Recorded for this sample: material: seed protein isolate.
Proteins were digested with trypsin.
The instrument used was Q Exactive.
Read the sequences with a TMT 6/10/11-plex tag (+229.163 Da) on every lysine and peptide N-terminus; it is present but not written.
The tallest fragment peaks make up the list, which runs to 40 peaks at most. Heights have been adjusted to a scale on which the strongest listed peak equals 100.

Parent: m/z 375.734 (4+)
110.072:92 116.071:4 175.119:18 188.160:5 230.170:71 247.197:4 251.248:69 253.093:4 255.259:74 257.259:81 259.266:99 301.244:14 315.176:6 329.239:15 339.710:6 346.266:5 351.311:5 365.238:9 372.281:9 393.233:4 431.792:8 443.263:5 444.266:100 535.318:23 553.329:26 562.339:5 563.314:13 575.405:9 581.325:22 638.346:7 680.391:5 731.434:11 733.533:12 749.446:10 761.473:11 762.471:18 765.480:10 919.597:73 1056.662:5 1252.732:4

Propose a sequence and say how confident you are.
  VDHGEKK, very strong, 99%

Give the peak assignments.
y2 +KK (733.53), y3^2 +E (431.79), y4 +G (919.60), y5 +H (1056.66), b1 +V (329.24), b2 +D (444.27), b3 +H (581.33), b4 +G (638.35), b3-H2O (563.31), a1 (301.24), a3 (553.33), Imm-H (110.07), cleaved tag (230.17)

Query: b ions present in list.
b1, b2, b3 and b4.

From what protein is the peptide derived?
Dehydrin DHN1 (DHN1, P28639, Pisum sativum), residues 172 to 178 (not unique: other genes encoding it, 3).